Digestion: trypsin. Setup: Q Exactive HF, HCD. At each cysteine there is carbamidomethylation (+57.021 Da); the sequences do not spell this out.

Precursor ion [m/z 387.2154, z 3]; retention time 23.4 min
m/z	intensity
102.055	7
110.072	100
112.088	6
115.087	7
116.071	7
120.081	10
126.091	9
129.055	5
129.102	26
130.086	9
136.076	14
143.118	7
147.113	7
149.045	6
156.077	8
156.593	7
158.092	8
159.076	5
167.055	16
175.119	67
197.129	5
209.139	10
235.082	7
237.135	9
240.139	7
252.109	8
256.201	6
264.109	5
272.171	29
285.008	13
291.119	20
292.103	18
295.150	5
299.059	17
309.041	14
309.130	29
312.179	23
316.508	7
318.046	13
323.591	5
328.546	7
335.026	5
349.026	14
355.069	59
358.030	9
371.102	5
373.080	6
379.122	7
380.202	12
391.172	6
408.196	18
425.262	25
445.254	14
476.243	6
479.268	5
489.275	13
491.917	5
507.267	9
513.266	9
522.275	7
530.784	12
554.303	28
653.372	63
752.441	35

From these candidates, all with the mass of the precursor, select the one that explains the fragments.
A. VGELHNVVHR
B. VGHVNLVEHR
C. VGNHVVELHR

Answer C: VGNHVVELHR.

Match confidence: 99%
Interpreted peaks: 175.119 -> y1 | 312.179 -> y2 | 156.593 -> y2++ | 425.262 -> y3 | 554.303 -> y4 | 653.372 -> y5 | 752.441 -> y6 | 445.254 -> y7++ | 530.784 -> y9++ | 408.196 -> b4 | 507.267 -> b5 | 158.092 -> y1-NH3 | 295.150 -> y2-NH3 | 522.275 -> y9-NH3++ | 391.172 -> b4-NH3 | 129.102 -> a2 | 380.202 -> a4 | 209.139 -> internal-HV-CO | 237.135 -> internal-HV | 252.109 -> internal-NH | 309.130 -> internal-GNH | 102.055 -> E immonium | 110.072 -> H immonium | 112.088 -> R-NH3 immonium